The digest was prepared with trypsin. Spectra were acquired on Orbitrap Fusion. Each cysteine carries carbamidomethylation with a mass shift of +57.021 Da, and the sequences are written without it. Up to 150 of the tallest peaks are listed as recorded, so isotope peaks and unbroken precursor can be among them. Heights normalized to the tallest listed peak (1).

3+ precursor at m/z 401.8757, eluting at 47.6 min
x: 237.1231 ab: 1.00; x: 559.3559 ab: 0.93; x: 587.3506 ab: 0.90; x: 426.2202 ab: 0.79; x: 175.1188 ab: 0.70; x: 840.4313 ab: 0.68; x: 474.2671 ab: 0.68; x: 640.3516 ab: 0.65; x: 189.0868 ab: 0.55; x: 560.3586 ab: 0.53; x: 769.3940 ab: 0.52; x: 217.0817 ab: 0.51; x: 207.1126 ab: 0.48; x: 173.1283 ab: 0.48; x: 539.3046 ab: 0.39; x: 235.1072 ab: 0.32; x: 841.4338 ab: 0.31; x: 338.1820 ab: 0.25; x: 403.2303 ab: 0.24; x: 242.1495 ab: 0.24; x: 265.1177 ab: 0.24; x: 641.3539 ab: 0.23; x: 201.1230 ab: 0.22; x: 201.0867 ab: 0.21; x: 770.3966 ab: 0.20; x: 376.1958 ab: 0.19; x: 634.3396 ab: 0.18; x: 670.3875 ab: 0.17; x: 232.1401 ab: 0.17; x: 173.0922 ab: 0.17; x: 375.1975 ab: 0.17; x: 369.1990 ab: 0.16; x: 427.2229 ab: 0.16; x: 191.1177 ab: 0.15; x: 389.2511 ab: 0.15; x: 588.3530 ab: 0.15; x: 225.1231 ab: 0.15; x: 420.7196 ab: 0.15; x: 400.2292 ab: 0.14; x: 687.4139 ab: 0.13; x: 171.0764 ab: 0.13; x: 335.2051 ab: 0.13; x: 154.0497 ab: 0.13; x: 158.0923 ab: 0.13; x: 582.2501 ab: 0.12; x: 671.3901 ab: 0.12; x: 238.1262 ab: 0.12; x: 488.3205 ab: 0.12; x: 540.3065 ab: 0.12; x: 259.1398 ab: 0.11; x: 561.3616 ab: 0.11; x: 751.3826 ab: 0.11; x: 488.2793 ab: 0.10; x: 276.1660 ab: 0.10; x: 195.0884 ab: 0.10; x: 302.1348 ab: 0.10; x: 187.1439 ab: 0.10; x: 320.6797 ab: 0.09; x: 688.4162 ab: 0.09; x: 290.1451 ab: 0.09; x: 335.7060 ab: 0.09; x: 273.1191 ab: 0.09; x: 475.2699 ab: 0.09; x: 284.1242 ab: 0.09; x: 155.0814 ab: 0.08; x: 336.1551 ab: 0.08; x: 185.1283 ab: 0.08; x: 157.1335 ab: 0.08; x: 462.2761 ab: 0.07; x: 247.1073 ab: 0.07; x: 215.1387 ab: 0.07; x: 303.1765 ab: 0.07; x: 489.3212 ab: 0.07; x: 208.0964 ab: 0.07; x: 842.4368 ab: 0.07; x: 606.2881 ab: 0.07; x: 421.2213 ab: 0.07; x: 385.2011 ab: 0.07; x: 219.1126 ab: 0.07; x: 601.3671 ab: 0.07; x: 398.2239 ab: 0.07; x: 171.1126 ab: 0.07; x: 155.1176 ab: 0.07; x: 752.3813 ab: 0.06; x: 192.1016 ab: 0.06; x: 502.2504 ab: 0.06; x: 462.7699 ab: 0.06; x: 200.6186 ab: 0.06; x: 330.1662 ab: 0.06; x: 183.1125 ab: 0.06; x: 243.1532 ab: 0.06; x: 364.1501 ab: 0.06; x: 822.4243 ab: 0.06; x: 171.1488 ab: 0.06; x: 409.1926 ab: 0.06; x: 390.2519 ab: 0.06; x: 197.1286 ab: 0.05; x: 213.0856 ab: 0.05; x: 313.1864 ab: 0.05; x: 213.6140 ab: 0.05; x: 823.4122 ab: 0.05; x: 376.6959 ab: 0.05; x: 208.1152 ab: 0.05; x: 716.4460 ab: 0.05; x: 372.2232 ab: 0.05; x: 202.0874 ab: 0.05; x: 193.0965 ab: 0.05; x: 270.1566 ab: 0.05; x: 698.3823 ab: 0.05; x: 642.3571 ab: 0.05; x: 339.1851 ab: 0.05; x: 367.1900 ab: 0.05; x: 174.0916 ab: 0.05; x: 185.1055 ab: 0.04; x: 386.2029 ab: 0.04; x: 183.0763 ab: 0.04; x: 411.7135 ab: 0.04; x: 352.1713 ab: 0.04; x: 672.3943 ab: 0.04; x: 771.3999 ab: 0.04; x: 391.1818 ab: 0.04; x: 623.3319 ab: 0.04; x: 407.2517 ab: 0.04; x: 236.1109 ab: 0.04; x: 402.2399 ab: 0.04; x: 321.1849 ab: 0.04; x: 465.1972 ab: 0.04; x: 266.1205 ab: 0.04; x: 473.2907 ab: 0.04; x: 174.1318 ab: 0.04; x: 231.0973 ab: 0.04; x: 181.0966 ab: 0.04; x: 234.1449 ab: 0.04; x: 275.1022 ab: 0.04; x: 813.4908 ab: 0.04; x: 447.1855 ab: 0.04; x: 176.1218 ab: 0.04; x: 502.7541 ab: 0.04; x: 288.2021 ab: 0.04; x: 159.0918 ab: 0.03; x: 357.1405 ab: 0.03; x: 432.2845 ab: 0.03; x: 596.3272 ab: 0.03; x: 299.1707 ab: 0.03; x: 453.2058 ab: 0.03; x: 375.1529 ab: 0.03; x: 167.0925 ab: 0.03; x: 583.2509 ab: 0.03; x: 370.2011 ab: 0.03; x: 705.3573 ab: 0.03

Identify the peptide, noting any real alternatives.
VTYAETLGHGR
Match confidence: 99%
Alternative assignments: -

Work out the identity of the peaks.
158.09 = y1-NH3, 173.13 = a2, 174.13 = a2 iso1, 175.12 = y1, 176.12 = y1 iso1, 183.11 = b2-H2O, 185.11 = y3 2+, 201.12 = b2, 213.61 = y4 2+, 232.14 = y2, 270.16 = y5 2+, 284.12 = internal AET-H2O, 302.13 = internal AET, 320.68 = y6 2+, 321.18 = y6 2+ iso1, 336.16 = internal TYA, 352.17 = y3-NH3, 364.15 = internal YAE, 369.20 = y3, 370.20 = y3 iso1, 376.20 = y7-H2O 2+, 376.70 = y7-H2O 2+ iso1, 385.20 = y7 2+, 409.19 = y4-NH3, 411.71 = y8-H2O 2+, 420.72 = y8 2+, 421.22 = y8 2+ iso1, 426.22 = y4, 427.22 = y4 iso1, 465.20 = internal TYAE, 502.25 = y9 2+, 502.75 = y9 2+ iso1, 539.30 = y5, 540.31 = y5 iso1, 623.33 = y6-NH3, 640.35 = y6, 641.35 = y6 iso1, 642.36 = y6 iso2, 751.38 = y7-H2O, 752.38 = y7-H2O iso1, 769.39 = y7, 770.40 = y7 iso1, 771.40 = y7 iso2, 822.42 = y8-H2O, 823.41 = y8-NH3, 840.43 = y8, 841.43 = y8 iso1, 842.44 = y8 iso2
Apparently also in the isolation window: LQAVITR [z=2] - 242.15 = b2, 276.17 = y2, 313.19 = b3, 389.25 = y3, 488.32 = y4, 559.36 = y5, 687.41 = y6